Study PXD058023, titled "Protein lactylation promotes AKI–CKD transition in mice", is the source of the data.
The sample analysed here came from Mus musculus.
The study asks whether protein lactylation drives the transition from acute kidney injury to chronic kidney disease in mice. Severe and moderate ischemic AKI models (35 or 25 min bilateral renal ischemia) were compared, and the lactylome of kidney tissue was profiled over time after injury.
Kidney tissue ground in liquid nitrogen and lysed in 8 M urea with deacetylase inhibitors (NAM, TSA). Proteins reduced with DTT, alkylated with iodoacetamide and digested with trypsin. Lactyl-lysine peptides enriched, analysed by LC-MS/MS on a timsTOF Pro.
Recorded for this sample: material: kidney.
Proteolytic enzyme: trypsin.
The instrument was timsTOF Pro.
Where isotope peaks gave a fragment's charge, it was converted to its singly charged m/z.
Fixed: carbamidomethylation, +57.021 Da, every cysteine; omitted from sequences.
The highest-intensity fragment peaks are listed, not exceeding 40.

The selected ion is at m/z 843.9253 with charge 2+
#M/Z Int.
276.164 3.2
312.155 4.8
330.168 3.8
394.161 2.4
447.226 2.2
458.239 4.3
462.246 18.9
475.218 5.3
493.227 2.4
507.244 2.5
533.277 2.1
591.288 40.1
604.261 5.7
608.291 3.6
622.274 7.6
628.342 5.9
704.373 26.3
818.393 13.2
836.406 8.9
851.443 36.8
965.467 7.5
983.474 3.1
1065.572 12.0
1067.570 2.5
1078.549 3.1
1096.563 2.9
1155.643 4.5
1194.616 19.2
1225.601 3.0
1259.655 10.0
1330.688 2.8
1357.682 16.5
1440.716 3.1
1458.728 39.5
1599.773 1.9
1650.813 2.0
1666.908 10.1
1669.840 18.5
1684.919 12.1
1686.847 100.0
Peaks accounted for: y2 at 276.164, b3-H2O at 312.155, b3 at 330.168, internal TYE at 394.161, y3 at 462.246, b4-H2O at 475.218, b4 at 493.227, internal YEK[hydroxyisobutyryl] at 507.244, y4 at 591.288, b5-H2O at 604.261, internal TYEK[hydroxyisobutyryl] at 608.291, b5 at 622.274, y5 at 704.373, b6-H2O at 818.393, b6 at 836.406, y6 at 851.443, b7-H2O at 965.467, b7 at 983.474, y7 at 1065.572, b8-H2O at 1078.549, b8 at 1096.563, y8 at 1194.616, b9 at 1225.601, y9 at 1357.682, y10-H2O at 1440.716, y10 at 1458.728, p at 1686.847
Candidate: EVTYEK[hydroxyisobutyryl]FIEWTR (prob. 0.90)
Mass error: +3.5 ppm | Share of listed intensity explained: 83%